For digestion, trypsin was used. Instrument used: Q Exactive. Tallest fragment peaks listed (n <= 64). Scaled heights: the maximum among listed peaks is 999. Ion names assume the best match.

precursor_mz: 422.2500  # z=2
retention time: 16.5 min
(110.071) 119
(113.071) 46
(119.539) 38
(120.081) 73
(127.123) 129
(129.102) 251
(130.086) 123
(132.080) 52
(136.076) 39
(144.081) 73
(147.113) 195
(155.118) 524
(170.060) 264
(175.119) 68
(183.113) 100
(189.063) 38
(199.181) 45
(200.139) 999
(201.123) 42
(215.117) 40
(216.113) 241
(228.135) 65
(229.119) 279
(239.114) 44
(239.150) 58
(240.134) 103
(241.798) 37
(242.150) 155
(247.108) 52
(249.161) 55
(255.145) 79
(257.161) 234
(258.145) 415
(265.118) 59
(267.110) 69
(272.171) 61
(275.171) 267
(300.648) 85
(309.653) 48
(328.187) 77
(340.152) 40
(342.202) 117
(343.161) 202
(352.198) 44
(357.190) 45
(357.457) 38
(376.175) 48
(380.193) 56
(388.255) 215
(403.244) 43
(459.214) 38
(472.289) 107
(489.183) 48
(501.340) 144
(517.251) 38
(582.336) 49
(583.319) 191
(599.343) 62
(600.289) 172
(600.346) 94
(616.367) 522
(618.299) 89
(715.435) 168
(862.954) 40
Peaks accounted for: y1 +K 147.113, y2 +Q 275.171, y3 +I 388.255, y4 +L 501.340, y5 +D 616.367, y6 +V 715.435, b2 +[Carbamidomethyl]-AV 228.135, b3 +D 343.161, y1-H2O 129.102, y1-NH3 130.086, y2-H2O 257.161, y2-NH3 258.145, y5-NH3 599.343, a2 200.139, int DL-CO 201.123, int DL 229.119, int IQ 242.150, int VDL 328.187, int DLI 342.202
Ranking:
#1 [Carbamidomethyl]-AVDLIQK, high
Modifications: carbamidomethylation on the N-terminus; Chemical formula: C37H66N10O12; Calculated mass: 842.4862 Da; Order not shown by the fragments: none